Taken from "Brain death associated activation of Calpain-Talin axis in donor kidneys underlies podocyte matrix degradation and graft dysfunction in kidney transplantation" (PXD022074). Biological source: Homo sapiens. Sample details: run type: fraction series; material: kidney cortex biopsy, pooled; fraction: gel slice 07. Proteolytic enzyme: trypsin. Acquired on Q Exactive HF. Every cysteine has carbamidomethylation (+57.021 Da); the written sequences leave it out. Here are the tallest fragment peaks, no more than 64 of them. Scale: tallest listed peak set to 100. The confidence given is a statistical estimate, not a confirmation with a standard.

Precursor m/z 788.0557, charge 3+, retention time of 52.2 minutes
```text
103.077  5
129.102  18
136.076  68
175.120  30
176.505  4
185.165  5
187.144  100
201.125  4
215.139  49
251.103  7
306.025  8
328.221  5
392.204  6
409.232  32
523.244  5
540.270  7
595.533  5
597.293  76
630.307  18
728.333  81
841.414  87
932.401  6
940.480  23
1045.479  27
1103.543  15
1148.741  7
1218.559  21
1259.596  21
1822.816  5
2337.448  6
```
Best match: TIIDKSSENGVDYVIMGMPHR (prob. 99%)
PTMs: none; Error: -0.2 ppm; Cleavages seen: 11 of 20; Protein match: 2-oxoglutarate dehydrogenase complex component E1 (OGDH, Q02218); Taxon: Homo sapiens; Precursor neutral mass: 2361.145 Da; Residues the ladder does not order: T1-I2, D4-V11, P19-H20
Fragment matches:
187.14	a2
841.41	y7
728.33	y6
597.29	y5
136.08	imm Y
215.14	b2
409.23	y3
175.12	y1
940.48	y8
1259.60	b12
1218.56	y10
630.31	b12^2
1103.54	y9
540.27	y4
392.20	y3-NH3
328.22	b3
523.24	y4-NH3